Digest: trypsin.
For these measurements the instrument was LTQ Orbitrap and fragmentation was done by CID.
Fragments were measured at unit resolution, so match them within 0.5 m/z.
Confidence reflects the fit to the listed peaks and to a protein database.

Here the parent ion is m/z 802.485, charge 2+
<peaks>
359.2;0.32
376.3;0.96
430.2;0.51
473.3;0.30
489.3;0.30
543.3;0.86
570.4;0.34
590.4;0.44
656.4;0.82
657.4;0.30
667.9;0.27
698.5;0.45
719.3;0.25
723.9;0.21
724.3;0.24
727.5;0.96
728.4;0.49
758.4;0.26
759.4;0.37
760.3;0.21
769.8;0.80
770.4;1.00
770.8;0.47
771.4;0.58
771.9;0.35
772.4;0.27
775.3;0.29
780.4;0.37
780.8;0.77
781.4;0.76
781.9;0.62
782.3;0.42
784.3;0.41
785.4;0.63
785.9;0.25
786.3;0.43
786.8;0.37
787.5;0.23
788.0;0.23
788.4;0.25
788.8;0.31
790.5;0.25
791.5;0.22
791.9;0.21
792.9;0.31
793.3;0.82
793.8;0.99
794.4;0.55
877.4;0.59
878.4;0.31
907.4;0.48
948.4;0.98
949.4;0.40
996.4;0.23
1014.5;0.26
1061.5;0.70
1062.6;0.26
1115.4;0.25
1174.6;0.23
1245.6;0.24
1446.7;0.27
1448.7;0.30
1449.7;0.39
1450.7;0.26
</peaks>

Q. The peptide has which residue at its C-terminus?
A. Residue: lysine (K).

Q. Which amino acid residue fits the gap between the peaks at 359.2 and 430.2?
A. The separation is 71.0, consistent with alanine (A) at residue mass 71.0.

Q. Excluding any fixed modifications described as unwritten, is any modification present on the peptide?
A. Yes. To report: a TMT 6/10/11-plex tag on the N-terminus and a TMT 6/10/11-plex tag on K11.

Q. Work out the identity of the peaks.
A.
m/z 376.3: y1
m/z 489.3: y2
m/z 590.4: y3
m/z 719.3: y4
m/z 877.4: y6
m/z 948.4: y7
m/z 1061.5: y8
m/z 1174.6: y9
m/z 1245.6: y10
m/z 359.2: b1
m/z 430.2: b2
m/z 543.3: b3
m/z 656.4: b4
m/z 727.5: b5
m/z 1014.5: b8
m/z 1115.4: b9
m/z 788.4: y5-18
m/z 793.8: prec-18^2+
m/z 657.4: b4 isotope
m/z 728.4: b5 isotope
m/z 878.4: y6 isotope
m/z 949.4: y7 isotope
m/z 1062.6: y8 isotope

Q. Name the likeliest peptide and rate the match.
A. [+229.1629]-EALIAASETLK[+229.1629]
Reliability: high

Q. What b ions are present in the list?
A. b1, b2, b3, b4, b5, b8 and b9.